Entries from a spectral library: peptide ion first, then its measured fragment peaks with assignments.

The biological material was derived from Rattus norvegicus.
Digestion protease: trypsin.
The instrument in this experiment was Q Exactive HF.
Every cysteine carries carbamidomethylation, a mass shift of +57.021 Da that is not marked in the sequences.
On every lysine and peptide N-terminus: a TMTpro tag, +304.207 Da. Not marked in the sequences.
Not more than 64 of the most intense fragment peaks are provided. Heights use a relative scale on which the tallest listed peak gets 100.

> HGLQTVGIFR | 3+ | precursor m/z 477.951
{110.071, 13} immonium H
{120.081, 11} immonium F
{136.076, 4}
{143.118, 11} internal-GL-CO
{158.092, 7} y1-NH3
{171.113, 3} internal-GL
{173.128, 8}
{175.119, 33} y1
{190.097, 5}
{207.643, 38}
{212.103, 4}
{221.139, 5}
{221.640, 59} b1²⁺
{230.170, 4}
{233.180, 3}
{236.153, 15}
{258.144, 4} internal-TVG
{270.175, 4}
{305.161, 19} y2-NH3
{305.214, 14} cleaved tag
{322.187, 8} y2
{356.725, 4}
{376.252, 5}
{404.283, 5}
{414.278, 9} a1
{435.271, 4} y3
{442.273, 21} b1
{451.320, 20}
{475.266, 4} y4-NH3
{492.293, 51} y4
{499.295, 100} b2
{503.352, 3}
{504.354, 4}
{538.352, 21}
{546.357, 3}
{560.336, 18}
{578.346, 14}
{579.350, 24}
{584.384, 39} a3
{591.361, 34} y5
{612.379, 38} b3
{629.405, 8}
{639.398, 8}
{640.402, 15}
{648.379, 3}
{664.439, 4}
{667.418, 5}
{691.431, 8}
{692.405, 44} y6
{693.437, 7}
{740.438, 15} b4
{793.475, 14}
{794.475, 30}
{796.486, 9}
{797.488, 14}
{798.489, 23}
{802.456, 12} y7-H2O
{803.440, 25} y7-NH3
{820.467, 36} y7
{823.474, 23} b5-H2O
{933.551, 4} y8
{954.612, 51}
{973.546, 4} y9-NH3
{990.572, 10} y9
P(correct): 99%

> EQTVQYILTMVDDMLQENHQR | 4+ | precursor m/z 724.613
{120.081, 11}
{136.076, 66} immonium Y
{157.097, 9}
{175.119, 11} y1
{187.144, 6} internal-LT-CO
{199.180, 8}
{203.121, 7}
{205.101, 13} internal-TM-CO
{215.139, 8} internal-LT
{228.134, 9} internal-VQ
{233.095, 12} internal-TM
{249.160, 14} internal-YI-CO
{264.134, 11} internal-QY-CO
{277.155, 10} internal-YI
{292.129, 11} internal-QY
{303.178, 12} y2
{305.214, 8} cleaved tag
{328.168, 9}
{328.223, 6} internal-ILT
{330.129, 6} internal-VDD
{348.257, 73}
{366.267, 11}
{396.716, 6}
{405.214, 9} internal-QYI
{434.257, 26} b1
{440.236, 10} y3
{445.748, 6}
{451.320, 16}
{461.170, 5} internal-MVDD
{554.279, 20} y4
{562.316, 40} b2
{617.358, 6}
{619.338, 11}
{635.369, 12} a3
{645.353, 81} b3-H2O
{663.363, 100} b3
{683.322, 28} y5
{716.426, 9}
{734.437, 11} a4
{744.421, 33} b4-H2O
{762.432, 68} b4
{792.424, 9}
{794.353, 11} y6-NH3
{811.380, 49} y6
{862.495, 6} a5
{872.477, 5} b5-H2O
{890.490, 80} b5
{907.436, 6} y7-NH3
{924.464, 41} y7
{1053.554, 40} b6
{1055.505, 36} y8
{1153.508, 5} y9-NH3
{1170.532, 40} y9
{1268.535, 13} y10-NH3
{1285.559, 82} y10
{1384.628, 62} y11
{1498.646, 6} y12-NH3
{1515.668, 41} y12
{1598.698, 10} y13-H2O
{1616.716, 47} y13
{1711.781, 9} y14-H2O
{1729.799, 32} y14
{1842.887, 8} y15
{2115.988, 6} y17-H2O
P(correct): 99%

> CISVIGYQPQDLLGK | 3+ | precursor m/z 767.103
{110.071, 16}
{115.087, 8}
{120.081, 22}
{136.076, 65} immonium Y
{188.082, 6}
{193.097, 14} internal-GY-CO
{221.092, 7} internal-GY
{226.119, 20} internal-QP
{230.170, 11}
{233.180, 8}
{244.093, 6} internal-QD
{292.129, 7} internal-YQ
{305.215, 15} cleaved tag
{323.225, 11}
{341.146, 59} internal-PQD
{348.257, 7}
{388.288, 9}
{418.299, 13}
{426.235, 10}
{440.283, 7}
{451.320, 43} y1
{452.178, 8}
{454.230, 18} internal-PQDL
{465.245, 15} b1
{507.339, 7}
{508.342, 100} y2
{532.342, 9}
{564.404, 10}
{578.329, 17} b2
{621.426, 58} y3
{647.351, 25} b3-H2O
{647.405, 8}
{660.401, 19}
{665.362, 47} b3
{701.464, 11}
{734.510, 21} y4
{736.434, 14} a4
{746.420, 31} b4-H2O
{764.430, 89} b4
{794.473, 6}
{848.533, 6}
{849.536, 32} y5
{853.511, 9}
{877.514, 62} b5
{917.513, 7}
{934.535, 78} b6
{938.491, 35}
{985.590, 6}
{1051.576, 15}
{1069.605, 14} a7
{1074.649, 60} y7
{1097.600, 34} b7
{1114.626, 10}
{1197.667, 6} a8
{1225.659, 45} b8
{1233.782, 7}
{1303.817, 9}
{1306.770, 22}
{1375.858, 21}
{1391.860, 13}
{1419.856, 18}
{1445.892, 20}
{1544.960, 6}
{2445.305, 6}
P(correct): 99%

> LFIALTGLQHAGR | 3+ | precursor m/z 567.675
{110.071, 10} immonium H
{120.081, 16} immonium F
{143.118, 3}
{157.097, 2}
{157.134, 4}
{169.134, 3}
{175.119, 6} y1
{197.128, 4}
{205.100, 3}
{209.103, 3} internal-HA
{213.087, 4}
{220.622, 4} y4²⁺
{230.171, 3}
{232.140, 6} y2
{249.098, 3}
{303.178, 13} y3
{305.214, 9} cleaved tag
{327.130, 13}
{388.288, 5}
{390.304, 6} a1
{404.283, 4}
{412.219, 5}
{418.299, 38} b1
{423.210, 5} y4-NH3
{440.214, 3}
{440.236, 25} y4
{451.320, 8}
{507.267, 2}
{517.367, 4}
{537.372, 6} a2
{550.285, 7}
{551.269, 11} y5-NH3
{564.404, 5}
{565.367, 100} b2
{650.456, 8} a3
{678.451, 84} b3
{681.379, 12} y6
{710.404, 3}
{721.371, 4} y7-NH3
{721.492, 3} a4
{738.401, 64} y7
{749.488, 99} b4
{780.421, 9}
{795.421, 4}
{821.436, 4} y8-H2O
{822.422, 7} y8-NH3
{839.448, 89} y8
{862.572, 13} b5
{927.456, 4}
{935.512, 3} y9-NH3
{945.609, 4} b6-H2O
{952.532, 27} y9
{963.620, 4} b6
{987.586, 3}
{1002.630, 5} b7-H2O
{1005.554, 5} y10-H2O
{1020.641, 4} b7
{1023.569, 24} y10
{1114.713, 4}
{1136.653, 4} y11
{1142.706, 23}
{1283.724, 4} y12
{1338.829, 3}
{1421.872, 2}
P(correct): 99%